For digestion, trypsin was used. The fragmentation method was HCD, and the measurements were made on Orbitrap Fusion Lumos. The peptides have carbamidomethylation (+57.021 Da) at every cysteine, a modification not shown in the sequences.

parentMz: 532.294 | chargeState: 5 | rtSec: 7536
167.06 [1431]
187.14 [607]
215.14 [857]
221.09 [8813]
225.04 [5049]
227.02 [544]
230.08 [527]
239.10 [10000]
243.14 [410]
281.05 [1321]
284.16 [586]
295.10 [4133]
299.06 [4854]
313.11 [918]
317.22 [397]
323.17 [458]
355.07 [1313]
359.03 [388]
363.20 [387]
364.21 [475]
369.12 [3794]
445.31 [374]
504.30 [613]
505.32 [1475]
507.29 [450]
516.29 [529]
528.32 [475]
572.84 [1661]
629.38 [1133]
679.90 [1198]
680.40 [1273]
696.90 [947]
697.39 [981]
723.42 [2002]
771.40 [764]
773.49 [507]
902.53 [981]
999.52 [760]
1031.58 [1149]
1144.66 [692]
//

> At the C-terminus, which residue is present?
Lysine (K)

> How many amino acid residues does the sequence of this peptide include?
It contains 24 residues.

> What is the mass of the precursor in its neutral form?
A neutral mass of 2656.434 Da follows from (m/z − 1.00728) × 5.

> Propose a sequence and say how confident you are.
ASKLQNELDNVSTLLEEAEKKGIK
P(correct): 0.99

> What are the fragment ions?
y3 (317.22); y4 (445.31); y9-H2O 2+ (507.29); y9 2+ (516.29); b5 (528.32); y10 2+ (572.84); y11 2+ (629.38); y12 2+ (679.90); y12 2+ M+1 (680.40); y13 2+ (723.42); b7 (771.40); y7 (773.49); y8 (902.53); b9 (999.52); y9 (1031.58); y10 (1144.66)